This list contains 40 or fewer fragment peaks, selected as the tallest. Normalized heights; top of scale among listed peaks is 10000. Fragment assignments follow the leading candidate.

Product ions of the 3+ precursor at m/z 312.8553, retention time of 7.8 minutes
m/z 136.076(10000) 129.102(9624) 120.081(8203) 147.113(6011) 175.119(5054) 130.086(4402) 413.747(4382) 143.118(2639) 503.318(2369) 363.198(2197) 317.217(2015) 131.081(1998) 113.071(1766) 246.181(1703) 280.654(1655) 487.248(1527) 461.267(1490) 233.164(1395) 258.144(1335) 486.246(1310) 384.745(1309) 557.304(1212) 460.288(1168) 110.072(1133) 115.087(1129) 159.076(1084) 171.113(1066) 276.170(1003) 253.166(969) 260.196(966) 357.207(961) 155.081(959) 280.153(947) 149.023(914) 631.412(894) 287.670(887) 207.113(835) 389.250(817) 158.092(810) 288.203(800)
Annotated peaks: 147.113 (y1); 246.181 (y2); 317.217 (y3); 503.318 (y5); 631.412 (y6); 159.076 (b2); 129.102 (y1-H2O); 130.086 (y1-NH3); 131.081 (a2); 258.144 (int SVA); 120.081 (imm. F)
Candidate peptides: {"GTFKSVAVK": "99%"}
Molecular formula: C43H73N11O12
Explained intensity: 44%
Cleavages seen: 6 of 8
Measured neutral mass: 935.544 Da
Residues the ladder does not order: G1-T2, S5-V6

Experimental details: Experimental condition: organism: Homo sapiens; material: ancient dental calculus; protein fraction: insoluble (GuHCl). The proteins underwent trypsin digestion.